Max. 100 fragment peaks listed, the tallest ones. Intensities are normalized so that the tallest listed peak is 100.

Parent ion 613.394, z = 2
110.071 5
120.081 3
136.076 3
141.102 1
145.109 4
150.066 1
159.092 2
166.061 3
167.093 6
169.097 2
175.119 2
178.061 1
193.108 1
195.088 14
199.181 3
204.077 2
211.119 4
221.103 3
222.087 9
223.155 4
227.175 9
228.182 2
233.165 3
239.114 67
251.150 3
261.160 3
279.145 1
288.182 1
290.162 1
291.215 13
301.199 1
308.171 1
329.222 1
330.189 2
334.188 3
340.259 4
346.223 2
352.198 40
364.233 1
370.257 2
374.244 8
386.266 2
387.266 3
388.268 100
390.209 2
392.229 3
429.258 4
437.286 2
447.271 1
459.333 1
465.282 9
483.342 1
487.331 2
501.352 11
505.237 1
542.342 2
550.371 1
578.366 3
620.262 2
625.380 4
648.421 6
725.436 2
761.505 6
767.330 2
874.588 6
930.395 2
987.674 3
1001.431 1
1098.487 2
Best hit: THILLFLPK[iTRAQ4plex]
Confidence: almost certain, 99%
Mods: an iTRAQ 4-plex tag on K9
Bonds covered: 7 of 8
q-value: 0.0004
Protein match: Protein disulfide-isomerase (P4hb, P09103)
Residues: 257-265
Observed mass: 1224.773 Da
Order not shown by the fragments: T1-H2
Annotated peaks: 110.071 -> imm(H); 120.081 -> imm(F); 145.109 -> whole tag; 199.181 -> int IL-CO; 211.119 -> a(2)+; 221.103 -> b(2)-H2O+; 223.155 -> int HI-CO; 227.175 -> int IL; 233.165 -> int LF-CO; 239.114 -> b(2)+; 251.150 -> int HI; 261.160 -> int LF; 291.215 -> y(1)+; 334.188 -> b(3)-H2O+; 340.259 -> int ILL; 352.198 -> b(3)+; 364.233 -> int HIL; 370.257 -> y(2)-H2O+; 374.244 -> int LLF; 388.268 -> y(2)+; 437.286 -> a(4)+; 447.271 -> b(4)-H2O+; 465.282 -> b(4)+; 483.342 -> y(3)-H2O+; 487.331 -> int ILLF; 501.352 -> y(3)+; 550.371 -> a(5)+; 578.366 -> b(5)+; 648.421 -> y(4)+; 725.436 -> b(6)+; 761.505 -> y(5)+; 874.588 -> y(6)+; 987.674 -> y(7)+

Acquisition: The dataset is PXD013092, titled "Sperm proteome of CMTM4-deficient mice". The material is from Mus musculus. Sample details: material: sperm; itraq mix: Cmtm4 knockout and wild type. Proteins were cut into peptides with trypsin. Mass spectrometer: Q Exactive.